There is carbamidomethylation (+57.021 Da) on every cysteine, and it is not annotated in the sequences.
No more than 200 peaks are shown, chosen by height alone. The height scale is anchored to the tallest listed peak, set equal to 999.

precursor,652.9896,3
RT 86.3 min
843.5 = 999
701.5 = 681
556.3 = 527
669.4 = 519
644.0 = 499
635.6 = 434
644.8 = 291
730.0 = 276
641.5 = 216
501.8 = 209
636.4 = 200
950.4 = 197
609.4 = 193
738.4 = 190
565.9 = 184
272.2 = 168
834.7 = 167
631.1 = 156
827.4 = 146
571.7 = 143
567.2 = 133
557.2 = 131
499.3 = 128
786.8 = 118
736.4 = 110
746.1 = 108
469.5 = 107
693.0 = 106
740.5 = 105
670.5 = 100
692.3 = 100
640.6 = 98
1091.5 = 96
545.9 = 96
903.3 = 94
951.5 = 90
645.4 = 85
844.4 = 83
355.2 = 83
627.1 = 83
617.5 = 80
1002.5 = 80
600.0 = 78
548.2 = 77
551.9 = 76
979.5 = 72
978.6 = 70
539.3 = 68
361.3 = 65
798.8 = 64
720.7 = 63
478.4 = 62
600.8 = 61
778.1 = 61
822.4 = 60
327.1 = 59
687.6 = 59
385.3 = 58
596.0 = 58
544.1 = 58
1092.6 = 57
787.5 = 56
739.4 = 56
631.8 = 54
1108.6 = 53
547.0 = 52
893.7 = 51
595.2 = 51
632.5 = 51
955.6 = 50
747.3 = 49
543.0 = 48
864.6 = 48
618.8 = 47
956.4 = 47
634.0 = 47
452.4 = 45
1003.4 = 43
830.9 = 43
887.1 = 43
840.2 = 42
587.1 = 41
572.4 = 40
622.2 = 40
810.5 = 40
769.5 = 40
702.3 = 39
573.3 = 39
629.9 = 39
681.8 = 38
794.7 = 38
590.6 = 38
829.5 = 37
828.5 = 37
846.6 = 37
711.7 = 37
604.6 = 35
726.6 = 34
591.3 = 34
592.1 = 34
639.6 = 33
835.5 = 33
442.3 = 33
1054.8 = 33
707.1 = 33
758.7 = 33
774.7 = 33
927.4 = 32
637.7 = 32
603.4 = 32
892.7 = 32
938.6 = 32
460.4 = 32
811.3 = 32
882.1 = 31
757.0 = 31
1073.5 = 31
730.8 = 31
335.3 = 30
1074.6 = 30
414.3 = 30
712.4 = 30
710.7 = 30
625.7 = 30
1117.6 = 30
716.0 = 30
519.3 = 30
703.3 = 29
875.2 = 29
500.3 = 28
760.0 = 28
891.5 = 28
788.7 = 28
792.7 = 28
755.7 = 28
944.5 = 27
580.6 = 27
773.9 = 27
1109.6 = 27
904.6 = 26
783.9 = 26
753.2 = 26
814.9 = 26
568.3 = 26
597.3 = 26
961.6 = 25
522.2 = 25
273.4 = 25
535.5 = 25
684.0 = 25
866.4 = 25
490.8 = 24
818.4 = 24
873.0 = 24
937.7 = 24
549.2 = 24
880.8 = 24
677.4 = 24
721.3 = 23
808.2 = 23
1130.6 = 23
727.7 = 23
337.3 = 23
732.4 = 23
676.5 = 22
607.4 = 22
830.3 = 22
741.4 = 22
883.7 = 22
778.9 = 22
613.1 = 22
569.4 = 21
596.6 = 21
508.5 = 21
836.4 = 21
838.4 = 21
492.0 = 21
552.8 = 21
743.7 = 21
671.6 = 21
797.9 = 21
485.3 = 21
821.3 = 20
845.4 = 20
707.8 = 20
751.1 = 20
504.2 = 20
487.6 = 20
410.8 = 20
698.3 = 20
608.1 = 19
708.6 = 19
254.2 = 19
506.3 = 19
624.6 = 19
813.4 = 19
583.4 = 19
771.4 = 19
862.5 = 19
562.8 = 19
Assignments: y2 +PR (272.2); y4 +NL (499.3); y5 +G (556.3); y6 +I (669.4); y7 +A (740.5); y8 +S (827.4); b8 (903.3); b9 +V (1002.5); b9^2 (501.8); b10^2 +Q (565.9); b11^2 +S (609.4); b13^2 +AI (701.5); b14^2 +G (730.0); b15^2 +N (786.8); b16^2 +L (843.5); b12-H2O^2 (635.6); y4 13C (500.3); y6 13C (670.5); y7 13C (741.4); y8 13C (828.5); b9 13C (1003.4)
Interpretation: RVN[+0.9840]GEDCAVQSAIGNLPR 90%
Modifications: deamidation on N3
Calculated mass: 1955.9483 Da
Precursor error: -0.7 ppm
Bonds covered: 9 of 17
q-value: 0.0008
Residues whose order the peaks leave open: R1-A8, P17-R18

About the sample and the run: The sample comes from Magallana gigas. The sample: material: gill mitochondria; extract: phosphoprotein-enriched mitochondrial proteins. Enzyme: trypsin. Fragmentation method: CID. Fragments were measured at unit resolution, so match them within 0.5 m/z.